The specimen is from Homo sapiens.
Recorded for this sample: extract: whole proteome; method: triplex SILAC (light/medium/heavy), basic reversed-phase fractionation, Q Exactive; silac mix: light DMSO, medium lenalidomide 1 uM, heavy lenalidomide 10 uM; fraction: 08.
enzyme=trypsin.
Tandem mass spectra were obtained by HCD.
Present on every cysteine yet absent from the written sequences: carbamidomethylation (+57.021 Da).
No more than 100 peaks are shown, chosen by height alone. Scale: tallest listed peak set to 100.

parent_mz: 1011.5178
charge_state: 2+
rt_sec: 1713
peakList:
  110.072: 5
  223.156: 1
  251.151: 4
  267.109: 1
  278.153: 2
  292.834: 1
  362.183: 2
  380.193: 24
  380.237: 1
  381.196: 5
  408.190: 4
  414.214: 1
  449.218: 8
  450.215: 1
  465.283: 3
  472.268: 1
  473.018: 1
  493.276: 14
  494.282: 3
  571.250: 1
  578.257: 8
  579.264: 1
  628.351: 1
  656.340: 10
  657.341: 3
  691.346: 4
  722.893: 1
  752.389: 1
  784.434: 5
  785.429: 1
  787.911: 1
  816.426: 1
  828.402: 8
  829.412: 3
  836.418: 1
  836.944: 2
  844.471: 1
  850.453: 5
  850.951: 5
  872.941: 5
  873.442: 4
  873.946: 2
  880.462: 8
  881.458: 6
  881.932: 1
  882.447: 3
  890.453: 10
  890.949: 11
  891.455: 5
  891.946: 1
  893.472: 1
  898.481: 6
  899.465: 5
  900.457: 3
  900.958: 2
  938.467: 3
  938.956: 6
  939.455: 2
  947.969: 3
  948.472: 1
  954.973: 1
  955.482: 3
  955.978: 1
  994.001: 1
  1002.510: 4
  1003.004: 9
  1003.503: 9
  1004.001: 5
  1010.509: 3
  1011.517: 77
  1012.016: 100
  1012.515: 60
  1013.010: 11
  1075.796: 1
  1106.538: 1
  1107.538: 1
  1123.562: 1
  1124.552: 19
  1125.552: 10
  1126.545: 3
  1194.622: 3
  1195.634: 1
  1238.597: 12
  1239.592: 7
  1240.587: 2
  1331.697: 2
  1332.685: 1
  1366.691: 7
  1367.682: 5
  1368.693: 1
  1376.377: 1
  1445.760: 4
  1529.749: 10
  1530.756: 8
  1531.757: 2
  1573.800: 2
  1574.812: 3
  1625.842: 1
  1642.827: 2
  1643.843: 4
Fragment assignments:
* 1012.02 = precursor++ iso1
* 1011.52 = precursor++
* 1012.52 = precursor++ iso2
* 380.19 = b3
* 1124.55 = y10
* 493.28 = b4
* 1238.60 = y11
* 1013.01 = precursor++ iso3
* 890.95 = y15++ iso1
* 890.45 = y15++
* 1529.75 = y13
* 656.34 = b5
* 1125.55 = y10 iso1
* 1003.50 = precursor-NH3++ iso1
* 1003.00 = precursor-NH3++
* 1530.76 = y13 iso1
* 449.22 = y4
* 578.26 = y5
* 828.40 = y7
* 880.46 = b7-H2O
* 1366.69 = y12
* 1239.59 = y11 iso1
* 881.46 = b7-H2O iso1
* 898.48 = b7
* 110.07 = H immonium
* 1004.00 = precursor-NH3++ iso2
* 1367.68 = y12 iso1
* 381.20 = b3 iso1
* 784.43 = b6
* 872.94 = b15++
* 891.46 = y15++ iso2
* 251.15 = HL internal
* 873.44 = b15++ iso1
* 1002.51 = precursor-H2O++
* 691.35 = y6
* 465.28 = a4
* 494.28 = b4 iso1
* 1574.81 = b13 iso1
* 938.47 = b16++
* 829.41 = y7 iso1
* 657.34 = b5 iso1
* 1194.62 = b10
* 1642.83 = y14
* 1573.80 = b13
* 1531.76 = y13 iso2
* 873.95 = b15++ iso2
* 362.18 = b3-H2O
* 1240.59 = y11 iso2
* 278.15 = y2
* 1331.70 = b11
* 1368.69 = y12 iso2
* 1107.54 = y10-NH3
* 267.11 = EH internal
* 722.89 = b12++
* 1195.63 = b10 iso1
* 579.26 = y5 iso1
* 1106.54 = y10-H2O
* 954.97 = y16++
* 881.93 = y15-NH3++
* 414.21 = HLY internal
* 223.16 = HL-CO internal
Top hit: IEHLYKNPQAHIEGNMK (99%)
Bonds covered: 13 of 16
Protein's organism: Homo sapiens
Neutral mass: 2021.021 Da
Order not fixed by the main ion series: P8-A10, G14-N15